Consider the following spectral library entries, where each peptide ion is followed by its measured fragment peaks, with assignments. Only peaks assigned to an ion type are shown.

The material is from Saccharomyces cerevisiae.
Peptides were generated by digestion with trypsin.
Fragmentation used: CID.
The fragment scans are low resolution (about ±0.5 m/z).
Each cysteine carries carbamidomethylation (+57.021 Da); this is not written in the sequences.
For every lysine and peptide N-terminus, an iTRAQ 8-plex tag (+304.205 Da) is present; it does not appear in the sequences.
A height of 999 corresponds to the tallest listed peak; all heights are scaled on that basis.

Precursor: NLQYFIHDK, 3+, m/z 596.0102
- m/z:352.12; rel:887; ann:y3++
- m/z:408.63; rel:193; ann:y4++
- m/z:412.29; rel:353; ann:b4++
- m/z:419.21; rel:51; ann:b1+
- m/z:451.29; rel:547; ann:y1+
- m/z:452.18; rel:50; ann:y1+ isotope
- m/z:482.37; rel:80; ann:y5++
- m/z:485.69; rel:125; ann:b5++
- m/z:563.85; rel:68; ann:y6++
- m/z:566.26; rel:999; ann:y2+
- m/z:567.34; rel:74; ann:y2+ isotope
- m/z:610.75; rel:235; ann:b7++
- m/z:668.36; rel:450; ann:b8++
- m/z:703.39; rel:856; ann:y3+
- m/z:823.57; rel:515; ann:b4+
- m/z:970.47; rel:418; ann:b5+
- m/z:971.43; rel:77; ann:b5+ isotope
- m/z:1083.57; rel:537; ann:b6+
- m/z:1084.67; rel:128; ann:b6+ isotope
Confidence: secure

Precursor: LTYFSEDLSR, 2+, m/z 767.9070
- m/z:245.05; rel:97; ann:y2-NH3+
- m/z:262.11; rel:55; ann:y2+
- m/z:357.07; rel:61; ann:y3-H2O+
- m/z:375.19; rel:970; ann:y3+
- m/z:376.08; rel:176; ann:y3+ isotope
- m/z:390.17; rel:159; ann:a1+
- m/z:418.20; rel:463; ann:b1+
- m/z:490.13; rel:275; ann:y4+
- m/z:519.18; rel:272; ann:b2+
- m/z:520.06; rel:63; ann:b2+ isotope
- m/z:619.42; rel:76; ann:y5+
- m/z:682.21; rel:172; ann:b3+
- m/z:683.11; rel:84; ann:b3+ isotope
- m/z:706.34; rel:129; ann:y6+
- m/z:759.29; rel:496; ann:parent-H2O++
- m/z:829.29; rel:183; ann:b4+
- m/z:853.32; rel:213; ann:y7+
- m/z:916.64; rel:129; ann:b5+
- m/z:1016.27; rel:156; ann:y8+
- m/z:1027.39; rel:79; ann:b6-H2O+
- m/z:1045.41; rel:158; ann:b6+
- m/z:1117.53; rel:675; ann:y9+
- m/z:1118.45; rel:563; ann:y9+ isotope
- m/z:1160.53; rel:999; ann:b7+
- m/z:1161.53; rel:919; ann:b7+ isotope
- m/z:1273.64; rel:184; ann:b8+
- m/z:1274.63; rel:100; ann:b8+ isotope
- m/z:1360.44; rel:133; ann:b9+
- m/z:1361.51; rel:106; ann:b9+ isotope
Confidence: secure